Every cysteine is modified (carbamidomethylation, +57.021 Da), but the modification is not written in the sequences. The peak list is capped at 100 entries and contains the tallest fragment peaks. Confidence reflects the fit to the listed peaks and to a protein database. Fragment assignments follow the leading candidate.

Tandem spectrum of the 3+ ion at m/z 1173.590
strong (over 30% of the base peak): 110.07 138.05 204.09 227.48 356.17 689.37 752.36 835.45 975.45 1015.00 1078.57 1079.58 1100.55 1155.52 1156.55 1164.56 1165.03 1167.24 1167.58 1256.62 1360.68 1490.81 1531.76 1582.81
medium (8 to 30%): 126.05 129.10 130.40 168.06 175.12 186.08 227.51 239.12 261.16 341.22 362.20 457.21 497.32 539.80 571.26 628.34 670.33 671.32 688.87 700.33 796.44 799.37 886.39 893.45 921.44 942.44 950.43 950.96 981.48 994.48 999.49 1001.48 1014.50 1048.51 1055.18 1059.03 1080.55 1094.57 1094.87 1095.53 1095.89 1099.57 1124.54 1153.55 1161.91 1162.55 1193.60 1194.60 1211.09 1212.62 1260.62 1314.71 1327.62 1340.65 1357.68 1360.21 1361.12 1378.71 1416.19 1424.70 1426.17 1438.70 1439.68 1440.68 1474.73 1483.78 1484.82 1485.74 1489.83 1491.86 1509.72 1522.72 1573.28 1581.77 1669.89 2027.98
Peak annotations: 261.16 y_2, 362.20 y_3, 796.44 y_7, 1669.89 y_15, 835.45 y_15++, 1211.09 y_21++, 1260.62 y_22++, 1360.68 y_24++, 1474.73 y_26++, 1531.76 y_27++, 356.17 b_3, 457.21 b_4, 571.26 b_5, 670.33 b_6, 799.37 b_7, 886.39 b_8, 999.49 b_9, 1522.72 b_27++, 129.10 y_1-H2O, 1416.19 y_25-H2O++, 1573.28 y_28-H2O++, 981.48 b_9-H2O, 1080.55 b_10-H2O, 1167.58 precursor-H2O+++, 110.07 imm(H)
Shortlist:
* FAHTNVESLVN[Deamidated]KYDDDGEGITLFRPSHLTNK [65%]

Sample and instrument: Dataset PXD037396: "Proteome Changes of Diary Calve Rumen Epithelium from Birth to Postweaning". The sample analysed here came from Bos taurus. enzyme=trypsin. Instrument and fragmentation method: Q Exactive HF, HCD.